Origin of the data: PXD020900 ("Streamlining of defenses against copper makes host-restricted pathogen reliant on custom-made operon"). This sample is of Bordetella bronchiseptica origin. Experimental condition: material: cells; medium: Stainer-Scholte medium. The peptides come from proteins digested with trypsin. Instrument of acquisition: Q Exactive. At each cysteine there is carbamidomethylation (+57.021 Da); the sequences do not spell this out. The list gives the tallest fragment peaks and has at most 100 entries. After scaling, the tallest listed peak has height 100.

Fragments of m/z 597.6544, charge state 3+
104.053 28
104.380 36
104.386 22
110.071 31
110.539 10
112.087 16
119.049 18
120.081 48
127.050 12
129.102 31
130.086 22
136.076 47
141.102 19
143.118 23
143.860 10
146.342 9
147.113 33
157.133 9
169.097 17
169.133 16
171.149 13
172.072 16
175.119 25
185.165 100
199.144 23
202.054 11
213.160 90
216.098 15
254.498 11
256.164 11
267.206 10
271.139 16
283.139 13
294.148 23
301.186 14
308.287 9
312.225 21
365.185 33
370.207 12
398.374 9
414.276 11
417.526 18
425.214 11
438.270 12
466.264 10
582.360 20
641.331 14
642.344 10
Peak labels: y1 = 147.113, y2 = 294.148, y3 = 365.185, y5 = 641.331, b2 = 213.160, b3 = 312.225, b6 = 582.360, y1-H2O = 129.102, y1-NH3 = 130.086, y3-CH4SO = 301.186, a2 = 185.165, int PA-CO = 141.102, int PA = 169.097, int VV-CO = 171.149, int GN = 172.072, int VV = 199.144, int NT = 216.098, int VVG = 256.164, int VGN = 271.139, int NPA = 283.139, int VVGN = 370.207, M immonium = 104.053, Y immonium = 136.076
Interpretation: VLVVGNPANTNAYIAM[Oxidation]K
Estimated confidence: high
Next best: nothing close
Modifications: oxidation on M16
Formula: C79H131N21O24S
Precursor mass error: +1.0 ppm
Share of listed intensity explained: 61%
Source protein: Malate dehydrogenase (mdh, Q7WD94)
Organism: Bordetella bronchiseptica
Residues the ladder does not order: V1-L2, V4-N6, P7-A12, Y13-I14